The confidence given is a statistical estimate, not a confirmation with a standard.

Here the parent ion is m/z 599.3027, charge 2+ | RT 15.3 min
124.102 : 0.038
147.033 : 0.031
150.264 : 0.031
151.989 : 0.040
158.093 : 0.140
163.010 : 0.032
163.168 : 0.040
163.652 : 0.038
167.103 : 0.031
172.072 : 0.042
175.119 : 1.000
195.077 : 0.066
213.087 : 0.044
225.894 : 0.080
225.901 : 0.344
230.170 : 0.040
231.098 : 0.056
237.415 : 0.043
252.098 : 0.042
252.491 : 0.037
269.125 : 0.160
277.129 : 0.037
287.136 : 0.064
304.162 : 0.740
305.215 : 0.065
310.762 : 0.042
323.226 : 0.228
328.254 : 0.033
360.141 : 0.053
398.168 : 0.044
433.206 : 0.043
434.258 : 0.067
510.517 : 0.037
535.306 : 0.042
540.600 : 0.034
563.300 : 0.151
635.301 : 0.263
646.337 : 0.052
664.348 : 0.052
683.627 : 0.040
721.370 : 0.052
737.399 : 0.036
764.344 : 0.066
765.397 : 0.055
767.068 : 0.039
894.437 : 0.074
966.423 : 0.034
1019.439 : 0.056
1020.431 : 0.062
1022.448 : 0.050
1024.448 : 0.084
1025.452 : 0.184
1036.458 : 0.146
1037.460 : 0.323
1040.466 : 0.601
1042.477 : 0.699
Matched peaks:
175.12 y1
304.16 y2
433.21 y3
635.30 y5
764.34 y6
434.26 b1
563.30 b2
664.35 b3
765.40 b4
894.44 b5
158.09 y1-NH3
287.14 y2-NH3
646.34 b3-H2O
535.31 a2
737.40 a4
360.14 int(TEE)
305.22 whole tag
Suggested sequence: (+304.21)-EETTEER (99%)
Modified residues: a TMTpro tag on the N-terminus
Precursor error: +5.3 ppm
Intensity explained: 42%
Bond coverage: 6 of 6
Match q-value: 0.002
Neutral mass: 1196.591 Da

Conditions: Origin (species): Rattus norvegicus. Sample details: material: whole brain. Enzymatic digestion was performed using trypsin. The measurements used Orbitrap Fusion as the mass spectrometer and HCD for fragmentation.